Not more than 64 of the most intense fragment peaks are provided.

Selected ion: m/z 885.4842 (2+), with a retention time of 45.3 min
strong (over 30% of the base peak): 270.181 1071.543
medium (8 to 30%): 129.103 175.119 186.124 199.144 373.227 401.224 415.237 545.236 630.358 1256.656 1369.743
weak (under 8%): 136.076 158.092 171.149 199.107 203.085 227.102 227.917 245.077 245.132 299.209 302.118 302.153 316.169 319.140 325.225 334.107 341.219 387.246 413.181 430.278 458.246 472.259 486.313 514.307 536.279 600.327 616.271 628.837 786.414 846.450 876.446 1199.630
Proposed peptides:
#1 VVAMLGKPQTDAELAAR, near certain
Calculated monoisotopic mass: 1768.9506 Da
Organism: Myxococcus xanthus
Precursor neutral mass: 1768.954 Da
Residues whose order the peaks leave open: P8-D11, A12-E13, L14-A16
Assigned peaks:
ion	m/z
y1 +R	175.119
y4 +LAA	430.278
y6 +AE	630.358
y10	1071.543
y10^2	536.279
y11 +K	1199.630
y11^2	600.327
y12 +G	1256.656
y12^2	628.837
y13 +L	1369.743
y15^2 +AM	786.414
b2 +VV	199.144
b3 +A	270.181
b4 +M	401.224
b5 +L	514.307
y1-NH3	158.092
a2	171.149
a4	373.227
a5	486.313
internal GK	186.124
internal AM	203.085
internal ML	245.132
internal LGK	299.209
internal VAM	302.153
internal AML	316.169
internal VAML	415.237

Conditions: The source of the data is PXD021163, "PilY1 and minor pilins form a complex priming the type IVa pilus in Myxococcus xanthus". Derived from Myxococcus xanthus DK 1622. The sample: strain: DK1622 derivative. Digestion: trypsin. The instrument used was Q Exactive.